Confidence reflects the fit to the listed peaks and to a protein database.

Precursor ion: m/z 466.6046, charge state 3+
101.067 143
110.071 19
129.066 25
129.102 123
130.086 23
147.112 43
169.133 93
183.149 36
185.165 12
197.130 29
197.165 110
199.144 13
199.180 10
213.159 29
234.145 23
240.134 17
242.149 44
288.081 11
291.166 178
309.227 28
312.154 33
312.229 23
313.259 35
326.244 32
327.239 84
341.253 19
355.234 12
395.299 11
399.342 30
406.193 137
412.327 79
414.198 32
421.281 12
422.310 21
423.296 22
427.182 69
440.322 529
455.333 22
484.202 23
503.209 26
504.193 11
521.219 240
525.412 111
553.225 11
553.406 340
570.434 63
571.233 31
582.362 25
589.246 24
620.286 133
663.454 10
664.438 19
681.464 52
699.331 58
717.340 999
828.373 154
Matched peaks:
ion	m/z
y7	717.340
b4	440.322
b5	553.406
y5	521.219
y3	291.166
y8-NH3	828.373
y4	406.193
y6	620.286
y1-H2O	129.102
a5	525.412
PV-CO internal	169.133
b3	327.239
a4	412.327
PVDN[+0.9840] internal	427.182
y7-H2O	699.331
b6	681.464
IQ internal	242.149
y1	147.112
PVD internal	312.154
y8-H2O++	414.198
VII internal	326.244
PVDN[+0.9840]GS internal	571.233
PV internal	197.130
VI internal	213.159
b3-H2O	309.227
y5-H2O	503.209
y2	234.145
PVDN[+0.9840]G internal	484.202
y1-NH3	130.086
VVI internal	312.229
b4-NH3	423.296
b4-H2O	422.310
b6-NH3	664.438
VV internal	199.144
VI-CO internal	185.165
IIQ internal	355.234
DN[+0.9840]G internal	288.081
y5-NH3	504.193
b6-H2O	663.454
Leading candidate: KVVIIQPVDN[+0.9840]GSK 0.99
PTMs: deamidation on N10 | Calculated monoisotopic mass: 1396.7926 Da | Precursor error: -0.4 ppm | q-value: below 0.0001 | Taxon: Sordaria macrospora

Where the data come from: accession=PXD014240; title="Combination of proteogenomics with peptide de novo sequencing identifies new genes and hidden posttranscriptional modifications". The material is from Sordaria macrospora. Sample details: strain: R19027 (wild type); genotype: wild type; genome: PRJNA391581; material: mycelium; time: 7 days; medium: BMM liquid medium; method: trypsin digestion, pH 8. The peptides come from proteins digested with trypsin.